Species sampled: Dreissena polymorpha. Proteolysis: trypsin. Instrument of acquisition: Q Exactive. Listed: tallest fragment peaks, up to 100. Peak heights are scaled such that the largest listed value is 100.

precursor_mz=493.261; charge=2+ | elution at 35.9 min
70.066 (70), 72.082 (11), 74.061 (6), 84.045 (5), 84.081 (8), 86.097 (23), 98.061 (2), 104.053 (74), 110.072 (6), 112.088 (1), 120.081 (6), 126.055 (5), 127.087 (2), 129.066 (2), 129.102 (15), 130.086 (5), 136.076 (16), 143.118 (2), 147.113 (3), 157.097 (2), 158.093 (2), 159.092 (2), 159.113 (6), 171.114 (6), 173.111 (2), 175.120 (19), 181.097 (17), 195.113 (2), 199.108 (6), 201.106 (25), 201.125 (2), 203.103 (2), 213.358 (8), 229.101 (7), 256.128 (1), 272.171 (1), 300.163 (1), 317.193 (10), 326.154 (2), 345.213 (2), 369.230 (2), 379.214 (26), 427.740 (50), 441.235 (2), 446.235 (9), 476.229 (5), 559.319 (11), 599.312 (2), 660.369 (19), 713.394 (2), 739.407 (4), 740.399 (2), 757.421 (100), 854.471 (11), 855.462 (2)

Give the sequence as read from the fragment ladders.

Neutral precursor mass: 984.507 Da, from m/z 493.261 at charge 2+.

Stepping through the y ions from the C-terminus, beginning from water plus a proton (19.018):
y1 175.120: +156.102 = R
y3 317.193: +142.073 = maybe A + A
y4 446.235: +129.042 = E
y5 559.319: +113.084 = L/I
y6 660.369: +101.050 = T
y7 757.421: +97.052 = P
y8 854.471: +97.050 = P
Last y ion to whole peptide (MH+): 131.04 = M

The b series goes from the N-terminus, and its starting value is a proton (1.007):
b2 229.101: +228.094 = a gap, perhaps D + L/I, or E + V, or M + P, or N + N
b3 326.154: +97.053 = P

Combined: MPPTLE[142.073 Da]R. These steps give only the mass of each gap. Each L may be isoleucine.

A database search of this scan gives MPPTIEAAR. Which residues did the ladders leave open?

142.073 Da is AA, whose residues add up to 142.074.
Total: 984.506 Da calculated, 984.507 Da from the precursor.

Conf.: near certain, 99%
Peak labels: 70.066 = Imm-P, 74.061 = Imm-T, 84.045 = Imm-E-H2O, 86.097 = Imm-L/I, 104.053 = Imm-M, 112.088 = Imm-R-NH3, 158.093 = y1-NH3, 171.114 = int. PT-CO, 175.120 = y1, 181.097 = int. PT-H2O, 195.113 = int. PP, 199.108 = int. PT, 201.106 = a2, 229.101 = b2, 300.163 = y3-NH3, 317.193 = y3, 326.154 = b3, 379.214 = y7^2+, 427.740 = y8^2+, 441.235 = int. PTIE, 446.235 = y4, 559.319 = y5, 660.369 = y6, 739.407 = y7-H2O, 740.399 = y7-NH3, 757.421 = y7, 854.471 = y8